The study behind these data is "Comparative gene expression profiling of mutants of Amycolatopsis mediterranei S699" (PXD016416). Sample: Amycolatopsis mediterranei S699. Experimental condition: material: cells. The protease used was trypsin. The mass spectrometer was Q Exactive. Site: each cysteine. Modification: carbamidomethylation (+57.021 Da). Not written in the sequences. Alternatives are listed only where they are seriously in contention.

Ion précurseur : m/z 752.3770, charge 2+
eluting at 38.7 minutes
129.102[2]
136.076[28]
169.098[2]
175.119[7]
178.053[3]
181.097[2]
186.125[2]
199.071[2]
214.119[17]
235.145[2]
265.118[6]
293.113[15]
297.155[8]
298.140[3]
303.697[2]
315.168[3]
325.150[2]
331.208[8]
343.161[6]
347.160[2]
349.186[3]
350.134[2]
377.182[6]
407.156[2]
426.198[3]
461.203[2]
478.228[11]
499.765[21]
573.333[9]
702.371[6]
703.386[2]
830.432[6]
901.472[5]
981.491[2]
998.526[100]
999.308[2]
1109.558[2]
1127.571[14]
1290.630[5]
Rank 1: GGVYEPAQEIEGVR 0.99
PTMs: none
Elemental formula: C65H102N18O23
Monoisotopic mass: 1502.7365 Da
Matched intensity: 87%
Backbone bonds with an ion: 9 of 13
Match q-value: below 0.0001
Source protein: glucarate dehydratase (RAM_30635, A0A9R0P1T9)
Residues whose order the peaks leave open: G1-V3, I10-E11, G12-V13
Assigned peaks: 136.076 -> immonium Y; 169.098 -> int(PA); 175.119 -> y1; 186.125 -> a3; 214.119 -> b3; 265.118 -> int(YE-CO); 293.113 -> int(YE); 297.155 -> int(PAQ); 298.140 -> int(EPA); 331.208 -> y3; 349.186 -> a4; 377.182 -> b4; 426.198 -> int(EPAQ); 461.203 -> int(YEPA); 499.765 -> y9(2+); 573.333 -> y5; 702.371 -> y6; 830.432 -> y7; 901.472 -> y8; 981.491 -> y9-NH3; 998.526 -> y9; 1109.558 -> y10-H2O; 1127.571 -> y10; 1290.630 -> y11